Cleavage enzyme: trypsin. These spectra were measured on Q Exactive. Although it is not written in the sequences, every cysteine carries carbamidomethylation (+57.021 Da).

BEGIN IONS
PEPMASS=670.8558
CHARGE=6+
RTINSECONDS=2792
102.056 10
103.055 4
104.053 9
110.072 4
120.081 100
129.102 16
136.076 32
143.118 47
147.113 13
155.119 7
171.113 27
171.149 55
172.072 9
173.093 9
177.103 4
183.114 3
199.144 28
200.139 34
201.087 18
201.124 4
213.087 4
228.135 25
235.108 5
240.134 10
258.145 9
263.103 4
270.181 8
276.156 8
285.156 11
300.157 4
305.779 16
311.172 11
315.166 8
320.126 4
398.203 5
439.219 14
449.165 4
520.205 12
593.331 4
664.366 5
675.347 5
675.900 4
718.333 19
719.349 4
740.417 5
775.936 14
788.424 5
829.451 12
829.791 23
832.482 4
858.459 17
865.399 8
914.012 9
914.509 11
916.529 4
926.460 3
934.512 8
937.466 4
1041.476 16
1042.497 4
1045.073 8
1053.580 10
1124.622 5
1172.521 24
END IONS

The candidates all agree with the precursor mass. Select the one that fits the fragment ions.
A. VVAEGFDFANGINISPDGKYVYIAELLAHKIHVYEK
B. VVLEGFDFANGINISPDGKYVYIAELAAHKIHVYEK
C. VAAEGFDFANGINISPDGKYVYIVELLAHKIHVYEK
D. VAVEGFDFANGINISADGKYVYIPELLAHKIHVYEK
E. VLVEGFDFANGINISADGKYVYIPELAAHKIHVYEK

It's A: VVAEGFDFANGINISPDGKYVYIAELLAHKIHVYEK.

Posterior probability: 0.99
Annotation: 120.08 -> Imm-F | 171.15 -> a2 | 143.12 -> internal VA-CO | 200.14 -> internal IN-CO | 136.08 -> Imm-Y | 199.14 -> b2 | 171.11 -> internal VA | 228.14 -> internal IN | 829.79 -> y21+++ isotope | 718.33 -> b7 | 201.09 -> internal AE | 858.46 -> y22+++ | 129.10 -> y1-H2O | 775.94 -> y13++ | 439.22 -> y3 | 147.11 -> y1 | 829.45 -> y21+++ | 914.51 -> y15++ isotope | 285.16 -> internal NGI | 102.06 -> Imm-E | 1053.58 -> y8 | 173.09 -> internal AE-CO | 914.01 -> y15++ | 172.07 -> internal NG | 258.15 -> y2-H2O | 865.40 -> b8 | 315.17 -> internal NIS | 276.16 -> y2 | 270.18 -> b3 | 1045.07 -> y17++ | 675.35 -> y5 | 398.20 -> internal PDGK | 1124.62 -> y9 | 740.42 -> y12++ | 788.42 -> y6 | 235.11 -> internal FD-CO | 263.10 -> internal FD | 300.16 -> internal VAE | 675.90 -> y11++ | 213.09 -> internal PD | 110.07 -> Imm-H | 832.48 -> y14++ | 449.17 -> internal EGFD | 201.12 -> internal IS | 320.13 -> internal GFD | 916.53 -> y7 | 183.11 -> internal IS-H2O